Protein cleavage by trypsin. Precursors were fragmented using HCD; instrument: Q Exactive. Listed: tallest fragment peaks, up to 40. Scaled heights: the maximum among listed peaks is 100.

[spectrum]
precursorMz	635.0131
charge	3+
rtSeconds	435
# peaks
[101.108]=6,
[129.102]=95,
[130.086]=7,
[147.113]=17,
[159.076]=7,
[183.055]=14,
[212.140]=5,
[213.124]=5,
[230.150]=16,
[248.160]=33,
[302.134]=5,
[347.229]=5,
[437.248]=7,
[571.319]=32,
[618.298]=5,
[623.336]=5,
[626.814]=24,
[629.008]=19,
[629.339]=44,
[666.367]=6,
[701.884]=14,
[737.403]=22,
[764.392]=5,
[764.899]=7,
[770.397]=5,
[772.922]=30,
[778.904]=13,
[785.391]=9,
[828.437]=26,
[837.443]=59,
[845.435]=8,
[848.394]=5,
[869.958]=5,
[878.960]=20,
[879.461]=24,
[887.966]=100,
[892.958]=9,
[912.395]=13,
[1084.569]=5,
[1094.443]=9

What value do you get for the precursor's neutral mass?
1902.017 Da, where the mass equals 3 times (m/z − 1.00728).

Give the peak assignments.
a1 at 101.11, y1-18 at 129.10, y1-17 at 130.09, y1 at 147.11, b2-18 at 212.14, b2-17 at 213.12, b2 at 230.15, y2 at 248.16, internal TEA at 302.13, y3 at 347.23, prec-18^3+ at 629.01, prec-17^3+ at 629.34, y12^2+ at 666.37, y13^2+ at 701.88, y14^2+ at 737.40, b15-17^2+ at 770.40, y15^2+ at 772.92, b15^2+ at 778.90, b16^2+ at 828.44, y16^2+ at 837.44, y8 at 845.44, b17-18^2+ at 869.96, b17^2+ at 878.96, y17-17^2+ at 879.46, y17^2+ at 887.97

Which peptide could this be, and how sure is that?
- KTEAAATTRKPESNAVTK, near certain

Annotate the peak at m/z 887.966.
mz=887.966; ion=y17^2+; description=the last 17 residues (TEAAATTRKPESNAVTK), charge 2+

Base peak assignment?
The ion y17^2+ accounts for m/z 887.966: the last 17 residues (TEAAATTRKPESNAVTK), charge 2+.